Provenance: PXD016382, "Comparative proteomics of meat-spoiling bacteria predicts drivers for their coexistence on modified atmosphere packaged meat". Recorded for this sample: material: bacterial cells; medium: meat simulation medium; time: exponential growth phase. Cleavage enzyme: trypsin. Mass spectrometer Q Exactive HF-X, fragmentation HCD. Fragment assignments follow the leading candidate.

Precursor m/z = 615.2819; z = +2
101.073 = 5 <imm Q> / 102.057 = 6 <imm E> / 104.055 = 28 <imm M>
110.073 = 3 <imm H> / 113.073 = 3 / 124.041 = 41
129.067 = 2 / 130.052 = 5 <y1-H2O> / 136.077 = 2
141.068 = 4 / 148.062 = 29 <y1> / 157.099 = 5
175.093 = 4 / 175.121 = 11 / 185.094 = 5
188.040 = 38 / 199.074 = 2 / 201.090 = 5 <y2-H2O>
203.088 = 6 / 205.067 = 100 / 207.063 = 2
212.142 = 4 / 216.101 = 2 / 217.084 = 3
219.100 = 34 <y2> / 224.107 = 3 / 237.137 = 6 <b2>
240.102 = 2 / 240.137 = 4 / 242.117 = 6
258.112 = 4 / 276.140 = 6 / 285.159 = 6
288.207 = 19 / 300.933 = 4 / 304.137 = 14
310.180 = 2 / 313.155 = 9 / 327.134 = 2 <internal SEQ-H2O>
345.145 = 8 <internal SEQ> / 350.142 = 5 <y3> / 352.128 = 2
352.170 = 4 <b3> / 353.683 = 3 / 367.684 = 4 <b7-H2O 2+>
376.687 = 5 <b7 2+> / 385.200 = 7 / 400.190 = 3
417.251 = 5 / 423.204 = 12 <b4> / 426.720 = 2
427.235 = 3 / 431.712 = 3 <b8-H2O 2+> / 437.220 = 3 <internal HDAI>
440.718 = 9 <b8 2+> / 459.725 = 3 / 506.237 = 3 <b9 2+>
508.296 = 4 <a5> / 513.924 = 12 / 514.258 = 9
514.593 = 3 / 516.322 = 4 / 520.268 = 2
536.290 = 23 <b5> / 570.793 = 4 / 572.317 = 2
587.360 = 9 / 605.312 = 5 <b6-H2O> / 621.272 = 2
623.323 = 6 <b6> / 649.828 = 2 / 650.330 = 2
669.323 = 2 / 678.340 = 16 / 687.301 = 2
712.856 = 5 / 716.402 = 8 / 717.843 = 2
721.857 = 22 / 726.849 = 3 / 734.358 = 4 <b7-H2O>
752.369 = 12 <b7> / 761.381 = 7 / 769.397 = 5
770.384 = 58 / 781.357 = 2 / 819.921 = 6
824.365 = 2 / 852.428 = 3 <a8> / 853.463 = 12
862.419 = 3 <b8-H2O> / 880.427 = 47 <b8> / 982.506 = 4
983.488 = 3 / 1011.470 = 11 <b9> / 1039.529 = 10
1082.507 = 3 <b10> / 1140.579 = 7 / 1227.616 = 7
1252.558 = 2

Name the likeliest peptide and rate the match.
VHDAISEQMAE (90%)
Likely co-fragmented peptide: GM(ox)VPSGASTGEHEAVELR, 3+, precursor 614.97. Ions: y1 175.121, b2 205.067, y2 288.207, b3 304.137, y3 417.251, y4 516.322, y5 587.360, y6 716.402, y7 853.463, y8 982.506, y9 1039.529, y10 1140.579, y11 1227.616